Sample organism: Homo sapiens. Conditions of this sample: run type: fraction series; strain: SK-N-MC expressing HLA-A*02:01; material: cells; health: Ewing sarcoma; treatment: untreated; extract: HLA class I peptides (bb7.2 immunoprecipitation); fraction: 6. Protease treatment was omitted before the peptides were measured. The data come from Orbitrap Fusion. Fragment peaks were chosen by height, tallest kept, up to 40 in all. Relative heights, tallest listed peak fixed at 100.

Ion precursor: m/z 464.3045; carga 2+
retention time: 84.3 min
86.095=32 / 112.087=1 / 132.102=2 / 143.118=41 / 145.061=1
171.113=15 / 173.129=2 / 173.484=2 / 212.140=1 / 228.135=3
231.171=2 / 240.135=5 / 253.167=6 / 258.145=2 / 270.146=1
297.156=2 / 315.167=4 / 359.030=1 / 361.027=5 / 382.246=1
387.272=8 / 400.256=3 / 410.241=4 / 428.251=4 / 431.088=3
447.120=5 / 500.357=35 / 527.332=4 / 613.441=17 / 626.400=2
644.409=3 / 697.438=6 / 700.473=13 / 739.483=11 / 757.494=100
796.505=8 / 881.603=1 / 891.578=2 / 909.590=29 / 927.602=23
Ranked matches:
#1 GLGSIIRVL, 99%
PTMs: none
Theoretical neutral mass: 926.5913 Da
Share of listed intensity explained: 84%
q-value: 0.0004
Measured neutral mass: 926.594 Da
Stretches of unproven order: G1-L2
Fragment ions:
- y1, 132.102
- y2, 231.171
- y3, 387.272
- y4, 500.357
- y5, 613.441
- y6, 700.473
- y7, 757.494
- b2, 171.113
- b3, 228.135
- b4, 315.167
- b5, 428.251
- b7, 697.438
- b8, 796.505
- y7-H2O, 739.483
- b4-H2O, 297.156
- b5-H2O, 410.241
- a2, 143.118
- a5, 400.256
- precursor, 927.602
- int. GS, 145.061
- int. LGS-H2O, 240.135
- int. LGS, 258.145
- Imm-L/I, 86.095
- Imm-R-NH3, 112.087